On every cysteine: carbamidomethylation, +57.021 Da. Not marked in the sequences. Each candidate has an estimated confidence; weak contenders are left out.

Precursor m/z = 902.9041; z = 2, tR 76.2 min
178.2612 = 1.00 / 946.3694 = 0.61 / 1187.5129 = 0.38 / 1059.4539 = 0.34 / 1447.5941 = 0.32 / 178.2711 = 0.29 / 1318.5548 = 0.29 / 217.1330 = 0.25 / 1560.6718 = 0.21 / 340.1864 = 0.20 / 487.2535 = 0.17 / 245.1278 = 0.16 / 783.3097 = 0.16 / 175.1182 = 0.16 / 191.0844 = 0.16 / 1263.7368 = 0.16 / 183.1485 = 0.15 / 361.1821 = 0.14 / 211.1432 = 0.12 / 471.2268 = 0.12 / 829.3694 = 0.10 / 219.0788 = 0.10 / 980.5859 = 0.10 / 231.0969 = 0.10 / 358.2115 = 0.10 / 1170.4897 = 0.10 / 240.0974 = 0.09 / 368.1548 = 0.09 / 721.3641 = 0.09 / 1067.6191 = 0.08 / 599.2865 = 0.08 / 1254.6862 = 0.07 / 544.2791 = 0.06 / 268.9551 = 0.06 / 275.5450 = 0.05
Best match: FPLEMQIYCFDADR [near certain, 99%]
Modifications: only the fixed ones | Mass error: -1.3 ppm | Share of listed intensity explained: 62% | Cleavages seen: 10 of 13 | From protein: Receptor-type tyrosine-protein phosphatase zeta (PTPRZ1, A0A096MQ68) | Protein positions: 149-162 | Measured neutral mass: 1803.794 Da | Residues whose order the peaks leave open: C9-D11, A12-D13
Annotated peaks: 175.1182 (y1) | 183.1485 (int PL-CO) | 211.1432 (int PL) | 217.1330 (a2) | 245.1278 (b2) | 340.1864 (int PLE) | 358.2115 (b3) | 361.1821 (y3) | 471.2268 (int PLEM) | 487.2535 (b4) | 599.2865 (int PLEMQ) | 783.3097 (y6) | 829.3694 (y13++) | 946.3694 (y7) | 1059.4539 (y8) | 1170.4897 (y9-NH3) | 1187.5129 (y9) | 1318.5548 (y10) | 1447.5941 (y11) | 1560.6718 (y12)

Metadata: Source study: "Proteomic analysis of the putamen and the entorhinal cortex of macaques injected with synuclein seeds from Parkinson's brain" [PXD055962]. Sample conditions: organism: Papio (baboon). The enzyme used for digestion was trypsin. MS2 spectra: HCD, acquired on Orbitrap Fusion Lumos.